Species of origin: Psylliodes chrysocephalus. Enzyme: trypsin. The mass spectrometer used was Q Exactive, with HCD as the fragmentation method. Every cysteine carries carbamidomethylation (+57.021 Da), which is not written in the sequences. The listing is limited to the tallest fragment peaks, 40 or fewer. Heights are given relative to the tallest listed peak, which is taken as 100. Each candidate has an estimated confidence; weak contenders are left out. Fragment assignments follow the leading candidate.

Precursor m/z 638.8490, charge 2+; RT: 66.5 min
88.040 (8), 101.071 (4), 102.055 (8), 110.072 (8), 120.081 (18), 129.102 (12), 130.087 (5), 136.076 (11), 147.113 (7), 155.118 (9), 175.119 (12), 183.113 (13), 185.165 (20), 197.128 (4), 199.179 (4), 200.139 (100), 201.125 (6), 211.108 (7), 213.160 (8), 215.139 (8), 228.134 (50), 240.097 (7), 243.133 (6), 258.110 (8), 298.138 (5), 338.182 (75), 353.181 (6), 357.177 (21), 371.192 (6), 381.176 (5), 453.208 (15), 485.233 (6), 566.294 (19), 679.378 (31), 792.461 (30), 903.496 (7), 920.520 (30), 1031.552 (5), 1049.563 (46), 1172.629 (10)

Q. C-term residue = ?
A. That is arginine (R).

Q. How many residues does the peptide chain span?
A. It contains 10 residues.

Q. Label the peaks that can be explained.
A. 175.119 y1 | 338.182 y2 | 453.208 y3 | 566.294 y4 | 679.378 y5 | 792.461 y6 | 920.520 y7 | 1049.563 y8 | 228.134 b2 | 357.177 b3 | 485.233 b4 | 903.496 y7-NH3 | 1031.552 y8-H2O | 211.108 b2-NH3 | 200.139 a2 | 215.139 int(LE-CO) | 240.097 int(EQ-H2O) | 243.133 int(LE) | 258.110 int(EQ) | 353.181 int(LEQ-H2O) | 371.192 int(LEQ) | 88.040 D immonium | 101.071 Q immonium | 102.055 E immonium | 136.076 Y immonium

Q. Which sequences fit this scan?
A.
1) NLEQLLLDYR, probability 99%

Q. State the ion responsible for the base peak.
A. mz=200.139; ion=a2; description=the first 2 residues (NL), charge 1+, minus CO

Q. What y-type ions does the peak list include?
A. y1, y2, y3, y4, y5, y6, y7 and y8.